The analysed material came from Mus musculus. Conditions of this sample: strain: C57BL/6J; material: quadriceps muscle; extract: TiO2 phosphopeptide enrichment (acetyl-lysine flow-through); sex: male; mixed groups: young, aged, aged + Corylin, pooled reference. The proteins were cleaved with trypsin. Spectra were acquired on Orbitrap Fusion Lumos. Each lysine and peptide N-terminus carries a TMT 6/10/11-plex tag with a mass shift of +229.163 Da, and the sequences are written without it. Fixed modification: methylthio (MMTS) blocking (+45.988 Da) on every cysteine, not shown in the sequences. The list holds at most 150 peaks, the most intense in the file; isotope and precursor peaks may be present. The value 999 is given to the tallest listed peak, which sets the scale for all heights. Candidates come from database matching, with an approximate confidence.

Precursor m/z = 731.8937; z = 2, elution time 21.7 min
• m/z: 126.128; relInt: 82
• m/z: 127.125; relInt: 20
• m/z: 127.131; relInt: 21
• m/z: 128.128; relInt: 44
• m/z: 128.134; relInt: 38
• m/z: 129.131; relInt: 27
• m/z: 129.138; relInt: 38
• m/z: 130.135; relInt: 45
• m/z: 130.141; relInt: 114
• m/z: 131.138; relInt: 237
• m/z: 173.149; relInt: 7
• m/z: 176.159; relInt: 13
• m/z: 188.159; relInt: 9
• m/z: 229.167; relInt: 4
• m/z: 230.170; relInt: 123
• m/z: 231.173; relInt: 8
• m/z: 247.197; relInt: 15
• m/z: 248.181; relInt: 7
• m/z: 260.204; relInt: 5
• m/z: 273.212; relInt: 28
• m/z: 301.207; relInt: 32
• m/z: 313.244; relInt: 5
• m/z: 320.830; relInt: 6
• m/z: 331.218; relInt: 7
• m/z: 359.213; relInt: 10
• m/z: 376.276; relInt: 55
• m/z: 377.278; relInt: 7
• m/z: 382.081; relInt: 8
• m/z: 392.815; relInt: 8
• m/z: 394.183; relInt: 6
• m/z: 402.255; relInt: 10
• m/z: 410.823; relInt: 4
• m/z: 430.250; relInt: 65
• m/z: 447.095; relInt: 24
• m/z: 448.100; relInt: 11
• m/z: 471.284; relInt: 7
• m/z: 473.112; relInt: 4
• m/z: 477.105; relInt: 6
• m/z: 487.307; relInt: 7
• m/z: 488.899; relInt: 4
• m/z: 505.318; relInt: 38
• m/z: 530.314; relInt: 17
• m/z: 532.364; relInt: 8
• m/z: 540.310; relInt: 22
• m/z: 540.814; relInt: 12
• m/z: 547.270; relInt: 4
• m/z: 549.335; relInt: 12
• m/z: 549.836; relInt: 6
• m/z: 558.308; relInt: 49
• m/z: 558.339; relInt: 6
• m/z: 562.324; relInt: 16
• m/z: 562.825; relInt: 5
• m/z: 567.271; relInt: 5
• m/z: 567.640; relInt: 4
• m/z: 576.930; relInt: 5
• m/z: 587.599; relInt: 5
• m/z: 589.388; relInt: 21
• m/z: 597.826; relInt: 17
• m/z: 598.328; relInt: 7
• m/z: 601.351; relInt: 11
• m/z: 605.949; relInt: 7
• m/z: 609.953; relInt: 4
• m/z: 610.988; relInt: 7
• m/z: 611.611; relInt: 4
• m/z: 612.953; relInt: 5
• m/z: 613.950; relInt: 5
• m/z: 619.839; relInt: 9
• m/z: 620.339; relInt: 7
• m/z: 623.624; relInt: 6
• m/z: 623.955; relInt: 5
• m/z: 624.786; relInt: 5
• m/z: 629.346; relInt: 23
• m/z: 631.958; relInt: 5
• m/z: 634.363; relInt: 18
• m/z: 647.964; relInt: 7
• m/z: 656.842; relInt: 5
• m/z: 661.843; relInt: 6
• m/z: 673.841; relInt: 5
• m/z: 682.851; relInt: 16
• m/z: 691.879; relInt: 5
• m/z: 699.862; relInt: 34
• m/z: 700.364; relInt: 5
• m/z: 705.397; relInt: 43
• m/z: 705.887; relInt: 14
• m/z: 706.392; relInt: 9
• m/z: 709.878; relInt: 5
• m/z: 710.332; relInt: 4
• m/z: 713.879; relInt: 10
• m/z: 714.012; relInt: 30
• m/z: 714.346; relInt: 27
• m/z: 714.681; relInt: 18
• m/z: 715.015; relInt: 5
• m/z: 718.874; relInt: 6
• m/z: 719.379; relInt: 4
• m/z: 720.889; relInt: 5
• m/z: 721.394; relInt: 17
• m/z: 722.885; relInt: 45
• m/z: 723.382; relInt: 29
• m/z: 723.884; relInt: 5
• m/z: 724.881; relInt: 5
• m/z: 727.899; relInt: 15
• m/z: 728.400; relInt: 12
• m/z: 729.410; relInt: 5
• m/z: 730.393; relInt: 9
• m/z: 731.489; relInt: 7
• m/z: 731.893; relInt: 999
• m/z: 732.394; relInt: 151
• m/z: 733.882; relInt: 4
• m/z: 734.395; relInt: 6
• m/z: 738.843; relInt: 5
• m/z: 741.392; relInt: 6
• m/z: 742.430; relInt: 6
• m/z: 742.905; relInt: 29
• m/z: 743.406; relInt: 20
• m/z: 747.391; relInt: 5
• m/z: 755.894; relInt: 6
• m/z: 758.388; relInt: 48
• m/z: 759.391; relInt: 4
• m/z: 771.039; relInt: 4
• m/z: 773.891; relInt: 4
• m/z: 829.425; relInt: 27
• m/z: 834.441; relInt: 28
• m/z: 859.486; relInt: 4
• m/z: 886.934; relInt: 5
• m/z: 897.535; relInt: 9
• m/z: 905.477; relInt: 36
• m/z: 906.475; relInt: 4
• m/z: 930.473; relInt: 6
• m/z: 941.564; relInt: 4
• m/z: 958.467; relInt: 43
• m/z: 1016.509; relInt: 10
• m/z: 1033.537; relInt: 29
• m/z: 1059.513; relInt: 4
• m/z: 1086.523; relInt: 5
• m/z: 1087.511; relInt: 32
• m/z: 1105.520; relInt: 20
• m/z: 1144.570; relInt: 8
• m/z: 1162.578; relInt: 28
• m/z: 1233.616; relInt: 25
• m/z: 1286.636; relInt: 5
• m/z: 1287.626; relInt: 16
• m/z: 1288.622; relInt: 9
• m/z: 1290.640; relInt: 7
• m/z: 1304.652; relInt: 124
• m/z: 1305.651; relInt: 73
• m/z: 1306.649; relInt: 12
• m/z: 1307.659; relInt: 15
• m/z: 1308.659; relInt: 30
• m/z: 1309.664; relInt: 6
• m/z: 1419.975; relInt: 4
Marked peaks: {"376.28": "y1", "505.32": "y2", "634.36": "y3", "705.40": "y4", "834.44": "y5", "905.48": "y6", "1033.54": "y7", "1162.58": "y8", "301.21": "b1", "430.25": "b2", "558.31": "b3", "629.35": "b4", "758.39": "b5", "829.43": "b6", "958.47": "b7", "1087.51": "b8", "487.31": "y2-H2O", "1016.51": "y7-NH3", "1144.57": "y8-H2O", "273.21": "a1", "402.26": "a2", "530.31": "a3", "601.35": "a4", "730.39": "a5", "930.47": "a7", "1059.51": "a8", "722.89": "parent-H2O++", "731.89": "parent++", "230.17": "cleaved tag", "126.13": "reporter ion", "127.13": "reporter ion", "127.13": "reporter ion", "128.13": "reporter ion", "128.13": "reporter ion", "129.13": "reporter ion", "129.14": "reporter ion", "130.14": "reporter ion", "130.14": "reporter ion", "131.14": "reporter ion", "231.17": "cleaved tag 13C", "377.28": "y1 13C", "723.38": "parent-H2O++ 13C", "723.88": "parent-H2O++ 13C2", "732.39": "parent++ 13C", "759.39": "b5 13C", "906.48": "y6 13C"}
Call: AEQAEAEQ(deam)K 99%
PTMs: deamidation on Q8
Formula: C56[13C]8H105N13[15N]2O23
Calculated monoisotopic mass: 1461.7717 Da
Error: +0.8 ppm
Bond coverage: 8 of 8
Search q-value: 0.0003
Species: Mus musculus
Order taken from the database: none